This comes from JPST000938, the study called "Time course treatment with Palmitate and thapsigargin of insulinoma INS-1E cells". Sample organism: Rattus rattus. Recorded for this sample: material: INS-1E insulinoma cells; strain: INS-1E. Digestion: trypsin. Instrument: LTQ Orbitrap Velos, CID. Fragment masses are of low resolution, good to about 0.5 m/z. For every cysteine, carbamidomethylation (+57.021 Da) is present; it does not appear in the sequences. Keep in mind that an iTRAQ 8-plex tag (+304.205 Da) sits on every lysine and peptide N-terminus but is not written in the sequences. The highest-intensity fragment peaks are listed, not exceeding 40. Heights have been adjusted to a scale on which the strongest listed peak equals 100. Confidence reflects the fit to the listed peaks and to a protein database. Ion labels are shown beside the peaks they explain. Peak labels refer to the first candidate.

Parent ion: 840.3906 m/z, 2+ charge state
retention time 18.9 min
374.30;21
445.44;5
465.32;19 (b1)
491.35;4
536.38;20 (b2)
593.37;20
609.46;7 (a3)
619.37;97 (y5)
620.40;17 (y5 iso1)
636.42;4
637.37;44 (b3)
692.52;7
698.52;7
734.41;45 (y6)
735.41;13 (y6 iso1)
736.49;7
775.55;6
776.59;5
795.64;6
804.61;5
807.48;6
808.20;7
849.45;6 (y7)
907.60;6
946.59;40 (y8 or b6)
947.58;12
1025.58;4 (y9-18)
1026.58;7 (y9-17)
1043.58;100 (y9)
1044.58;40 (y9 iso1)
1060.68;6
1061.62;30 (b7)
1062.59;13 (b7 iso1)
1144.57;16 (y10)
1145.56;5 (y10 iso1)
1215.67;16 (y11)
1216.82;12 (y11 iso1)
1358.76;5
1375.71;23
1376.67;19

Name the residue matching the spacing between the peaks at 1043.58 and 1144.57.
Observed 100.99, residue mass 101.05, matched to threonine (T).

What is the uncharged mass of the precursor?
Subtract 1.00728 from the m/z and multiply the result by 2: 1678.767 Da.

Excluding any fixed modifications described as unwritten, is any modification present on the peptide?
No, none.

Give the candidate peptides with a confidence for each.
CATPPDDGNLCR
Certainty: 0.99
Close rivals: none

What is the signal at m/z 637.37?
m/z 637.37 is due to b3, that is, the first 3 residues (CAT), charge 1+.

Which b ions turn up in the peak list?
b1, b2, b3 and b7.

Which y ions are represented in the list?
y5, y6, y7, y9, y10 and y11.